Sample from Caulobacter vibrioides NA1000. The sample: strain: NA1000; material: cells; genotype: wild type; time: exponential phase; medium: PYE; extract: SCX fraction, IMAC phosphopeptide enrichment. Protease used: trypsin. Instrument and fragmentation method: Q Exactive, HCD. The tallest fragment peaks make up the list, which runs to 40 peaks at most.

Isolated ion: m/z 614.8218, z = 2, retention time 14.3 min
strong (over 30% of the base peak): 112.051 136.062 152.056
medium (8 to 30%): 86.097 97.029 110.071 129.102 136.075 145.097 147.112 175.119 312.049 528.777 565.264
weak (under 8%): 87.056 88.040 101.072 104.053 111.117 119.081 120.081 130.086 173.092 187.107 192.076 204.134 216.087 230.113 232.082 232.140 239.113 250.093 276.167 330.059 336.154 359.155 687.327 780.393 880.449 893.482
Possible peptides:
#1 TAYLYRQEGK (very high)
Chemical formula: C55H85N15O17 | Calculated monoisotopic mass: 1227.6248 Da | Matched intensity: 27% | Bonds covered: 5 of 9 | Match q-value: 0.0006 | Protein match: Acylamino-acid-releasing enzyme (CCNA_03355, A0A0H3CC42) | Protein positions: 236-245 | Species: Caulobacter vibrioides | Stretches of unproven order: T1-A2, Y5-E8
Annotated peaks: 86.097 immonium L/I, 101.072 immonium Q, 129.102 y1-H2O, 130.086 y1-NH3, 136.075 immonium Y, 145.097 a2, 147.112 y1, 173.092 b2, 187.107 y2-NH3, 204.134 y2, 336.154 b3, 528.777 y8 2+, 780.393 y6, 893.482 y7